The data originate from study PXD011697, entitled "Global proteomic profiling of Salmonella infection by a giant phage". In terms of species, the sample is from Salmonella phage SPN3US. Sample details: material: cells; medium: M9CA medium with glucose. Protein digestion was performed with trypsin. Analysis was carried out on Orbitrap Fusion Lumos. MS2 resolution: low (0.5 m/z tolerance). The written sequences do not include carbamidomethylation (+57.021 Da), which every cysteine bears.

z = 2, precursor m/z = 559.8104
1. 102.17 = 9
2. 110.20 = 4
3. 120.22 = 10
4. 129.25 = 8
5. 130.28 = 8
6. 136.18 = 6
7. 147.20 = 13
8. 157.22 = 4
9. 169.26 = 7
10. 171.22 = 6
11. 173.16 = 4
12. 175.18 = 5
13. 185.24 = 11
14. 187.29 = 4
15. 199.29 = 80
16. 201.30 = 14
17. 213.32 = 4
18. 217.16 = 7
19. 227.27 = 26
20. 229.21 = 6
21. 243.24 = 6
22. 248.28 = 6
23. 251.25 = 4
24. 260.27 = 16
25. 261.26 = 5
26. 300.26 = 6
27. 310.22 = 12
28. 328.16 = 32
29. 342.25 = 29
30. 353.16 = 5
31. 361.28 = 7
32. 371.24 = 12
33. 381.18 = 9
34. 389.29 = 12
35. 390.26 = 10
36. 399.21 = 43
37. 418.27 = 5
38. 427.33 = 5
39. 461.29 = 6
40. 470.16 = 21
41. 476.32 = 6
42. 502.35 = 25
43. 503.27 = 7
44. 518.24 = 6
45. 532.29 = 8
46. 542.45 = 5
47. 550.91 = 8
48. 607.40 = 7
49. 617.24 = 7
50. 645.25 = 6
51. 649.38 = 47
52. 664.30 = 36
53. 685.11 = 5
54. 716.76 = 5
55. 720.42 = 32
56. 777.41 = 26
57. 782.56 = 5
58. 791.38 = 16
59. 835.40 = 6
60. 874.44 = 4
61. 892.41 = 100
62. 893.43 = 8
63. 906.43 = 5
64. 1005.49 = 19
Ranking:
#1 LLDLGMDLTK - very high
Elemental formula: C49H87N11O16S
Monoisotopic mass: 1117.6053 Da
Mass error: +0.8 ppm
Intensity explained: 44%
Cleavages seen: 9 of 9
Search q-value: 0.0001
Observed mass: 1117.606 Da
Annotated peaks:
- 147.20: y1
- 199.29: a2
- 227.27: b2
- 248.28: y2
- 342.25: b3
- 361.28: y3
- 389.29: y7^2+
- 427.33: a4
- 476.32: y4
- 550.91: precursor-H2O^2+
- 607.40: y5
- 664.30: y6
- 777.41: y7
- 874.44: y8-H2O
- 892.41: y8
- 893.43: y8 M+1
- 1005.49: y9